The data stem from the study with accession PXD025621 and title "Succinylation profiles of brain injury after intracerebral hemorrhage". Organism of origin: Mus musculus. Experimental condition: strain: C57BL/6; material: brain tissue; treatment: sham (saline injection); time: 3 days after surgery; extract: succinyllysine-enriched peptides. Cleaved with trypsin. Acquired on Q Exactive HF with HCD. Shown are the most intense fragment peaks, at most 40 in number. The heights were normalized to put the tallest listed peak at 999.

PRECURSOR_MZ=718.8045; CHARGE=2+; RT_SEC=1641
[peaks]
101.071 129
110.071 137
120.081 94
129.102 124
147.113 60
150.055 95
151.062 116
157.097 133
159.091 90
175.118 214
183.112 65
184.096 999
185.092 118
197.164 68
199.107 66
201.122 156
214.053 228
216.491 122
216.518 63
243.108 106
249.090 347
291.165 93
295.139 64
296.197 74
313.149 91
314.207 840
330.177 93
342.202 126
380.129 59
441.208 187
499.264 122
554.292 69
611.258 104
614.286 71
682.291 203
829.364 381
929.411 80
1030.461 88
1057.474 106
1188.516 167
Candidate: TM(+15.99)MK(+100.02)FAC(+57.02)FER (confidence 90%)
Mods: oxidation on M2, succinylation on K4 and carbamidomethylation on C7 | Elemental formula: C61H93N15O19S3 | Calculated mass: 1435.5934 Da | Precursor error: +0.7 ppm | Matched intensity: 27% | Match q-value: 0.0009 | Protein match: Solute carrier family 25 member 3 (Slc25a3, Q8VEM8) | Neutral mass: 1435.594 Da | Cleavage: one end was not made by the enzyme | Order not shown by the fragments: T1-M2, C7-E9
Matched peaks: y1 = 175.12; y4 = 611.26; y5 = 682.29; y6 = 829.36; y7 = 1057.47; y8 = 1188.52; b2 = 249.09; b3 = 380.13; b2-CH4SO = 185.09; F immonium = 120.08